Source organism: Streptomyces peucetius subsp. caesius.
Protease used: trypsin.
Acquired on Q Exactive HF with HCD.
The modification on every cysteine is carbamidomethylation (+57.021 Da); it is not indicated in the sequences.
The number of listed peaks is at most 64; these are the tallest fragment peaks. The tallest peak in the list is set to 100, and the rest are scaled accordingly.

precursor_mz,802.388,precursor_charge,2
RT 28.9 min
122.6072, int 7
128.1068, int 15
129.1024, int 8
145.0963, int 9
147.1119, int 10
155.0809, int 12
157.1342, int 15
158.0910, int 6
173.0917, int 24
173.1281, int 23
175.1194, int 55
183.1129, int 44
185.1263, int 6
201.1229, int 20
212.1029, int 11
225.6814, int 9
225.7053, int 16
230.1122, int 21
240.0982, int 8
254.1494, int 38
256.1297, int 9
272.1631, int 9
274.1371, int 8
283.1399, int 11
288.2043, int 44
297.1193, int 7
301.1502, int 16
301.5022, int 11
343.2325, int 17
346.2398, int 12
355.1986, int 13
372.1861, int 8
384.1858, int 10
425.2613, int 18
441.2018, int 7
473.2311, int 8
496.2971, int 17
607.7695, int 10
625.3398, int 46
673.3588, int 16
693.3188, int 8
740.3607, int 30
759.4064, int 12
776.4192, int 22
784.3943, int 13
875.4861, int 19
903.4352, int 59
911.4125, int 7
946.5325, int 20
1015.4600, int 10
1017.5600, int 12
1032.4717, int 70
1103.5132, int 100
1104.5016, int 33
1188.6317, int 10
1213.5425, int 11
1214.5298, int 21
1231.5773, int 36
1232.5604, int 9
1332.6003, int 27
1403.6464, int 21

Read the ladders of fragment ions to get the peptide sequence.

The 2+ precursor ion, m/z 802.388, has neutral mass 1602.761 Da.

y ladder, read from the C-terminal end, beginning with water plus a proton (19.018):
y1 175.1194: +156.1016 = R
y2 288.2043: +113.0849 = L/I
y3 425.2613: +137.0570 = H
y4 496.2971: +71.0358 = A
y5 625.3398: +129.0427 = E
y6 740.3607: +115.0209 = D
y7 903.4352: +163.0745 = Y
y8 1032.4717: +129.0365 = E
y9 1103.5132: +71.0415 = A
y10 1231.5773: +128.0641 = Q
y12 1403.6464: +172.0691 = a gap that fits A + T (order open)
Last y -> MH+ (whole peptide): 200.12 = a gap that fits L/I + S, or T + V (order open)

b series, reading in from the N-terminus, initial value a proton (1.007):
b2 201.1229: +200.1156 = a gap that fits L/I + S, or T + V (order open)
b3 272.1631: +71.0402 = A

The complement of y 1231.5773 lies 101.04 from b 272.1631: T

Combined: <200.1156>ATQAEYDEAHLR. These steps give only the mass of each gap. L is written for L/I.

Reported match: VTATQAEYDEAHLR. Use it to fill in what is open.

200.1156: VT, 200.116 by calculation
Its calculated mass is 1602.764 Da, and the precursor gives 1602.761.

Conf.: near certain, 99%
Assigned peaks:
internal-TA-CO	145.0963
internal-TA-H2O	155.0809
y1-NH3	158.0910
internal-TA	173.0917
a2	173.1281
y1	175.1194
b2-H2O	183.1129
b2	201.1229
internal-TQ-H2O	212.1029
internal-TQ	230.1122
b3-H2O	254.1494
internal-TAT-H2O	256.1297
b3	272.1631
internal-TAT	274.1371
internal-ATQ-H2O	283.1399
y2	288.2043
internal-ATQ	301.1502
b4-H2O	355.1986
internal-ATQA	372.1861
y3	425.2613
y4	496.2971
y10-NH3++	607.7695
y5	625.3398
y12-H2O++	693.3188
y6	740.3607
y7	903.4352
y8-NH3	1015.4600
y8	1032.4717
y9	1103.5132
y10-H2O	1213.5425
y10-NH3	1214.5298
y10	1231.5773
y11	1332.6003
y12	1403.6464